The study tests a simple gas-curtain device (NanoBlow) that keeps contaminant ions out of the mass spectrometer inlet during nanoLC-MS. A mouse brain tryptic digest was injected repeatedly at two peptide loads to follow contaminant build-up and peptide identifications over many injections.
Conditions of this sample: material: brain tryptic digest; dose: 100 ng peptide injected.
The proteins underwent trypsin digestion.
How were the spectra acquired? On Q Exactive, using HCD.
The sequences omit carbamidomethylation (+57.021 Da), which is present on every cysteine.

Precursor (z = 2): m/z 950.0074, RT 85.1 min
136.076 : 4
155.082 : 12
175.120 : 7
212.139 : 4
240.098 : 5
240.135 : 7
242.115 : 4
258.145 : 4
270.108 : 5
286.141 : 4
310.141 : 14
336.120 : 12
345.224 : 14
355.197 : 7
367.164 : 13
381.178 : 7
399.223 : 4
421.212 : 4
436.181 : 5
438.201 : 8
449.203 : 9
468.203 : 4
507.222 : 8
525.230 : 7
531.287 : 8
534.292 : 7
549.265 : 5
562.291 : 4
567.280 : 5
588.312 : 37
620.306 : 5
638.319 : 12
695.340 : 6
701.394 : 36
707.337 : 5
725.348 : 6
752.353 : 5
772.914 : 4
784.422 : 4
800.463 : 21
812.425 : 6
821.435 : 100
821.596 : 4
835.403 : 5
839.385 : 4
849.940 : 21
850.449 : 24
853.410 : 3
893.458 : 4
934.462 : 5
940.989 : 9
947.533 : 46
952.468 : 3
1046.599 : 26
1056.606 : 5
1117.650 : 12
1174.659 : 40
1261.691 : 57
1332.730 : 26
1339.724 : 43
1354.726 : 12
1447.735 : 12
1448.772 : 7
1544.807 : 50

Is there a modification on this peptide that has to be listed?
None.

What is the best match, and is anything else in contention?
* LSGPPDASGAVFVLGGEGLR | confident

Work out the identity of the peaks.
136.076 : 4 [none]
155.082 : 12 [int GP]
175.120 : 7 [y1]
212.139 : 4 [none]
240.098 : 5 [none]
240.135 : 7 [b3-H2O]
242.115 : 4 [int SGP]
258.145 : 4 [b3]
270.108 : 5 [none]
286.141 : 4 [none]
310.141 : 14 [int PPD]
336.120 : 12 [none]
345.224 : 14 [y3]
355.197 : 7 [b4]
367.164 : 13 [int GPPD]
381.178 : 7 [int PPDA]
399.223 : 4 [none]
421.212 : 4 [none]
436.181 : 5 [none]
438.201 : 8 [none]
449.203 : 9 [none]
468.203 : 4 [none]
507.222 : 8 [none]
525.230 : 7 [int PPDASG]
531.287 : 8 [y5]
534.292 : 7 [none]
549.265 : 5 [b6-H2O]
562.291 : 4 [none]
567.280 : 5 [b6]
588.312 : 37 [y6]
620.306 : 5 [b7-H2O]
638.319 : 12 [b7]
695.340 : 6 [none]
701.394 : 36 [y7]
707.337 : 5 [b8-H2O]
725.348 : 6 [b8]
752.353 : 5 [none]
772.914 : 4 [y16(2+)]
784.422 : 4 [none]
800.463 : 21 [y8]
812.425 : 6 [y17-H2O(2+)]
821.435 : 100 [y17(2+)]
821.596 : 4 [none]
835.403 : 5 [b10-H2O]
839.385 : 4 [none]
849.940 : 21 [y18(2+)]
850.449 : 24 [y18(2+) 13C]
853.410 : 3 [b10]
893.458 : 4 [y19(2+)]
934.462 : 5 [b11-H2O]
940.989 : 9 [precursor-H2O(2+)]
947.533 : 46 [y9]
952.468 : 3 [b11]
1046.599 : 26 [y10]
1056.606 : 5 [none]
1117.650 : 12 [y11]
1174.659 : 40 [y12]
1261.691 : 57 [y13]
1332.730 : 26 [y14]
1339.724 : 43 [none]
1354.726 : 12 [none]
1447.735 : 12 [y15]
1448.772 : 7 [none]
1544.807 : 50 [y16]

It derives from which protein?
Chronophin (Pdxp, P60487), residues 100 to 119.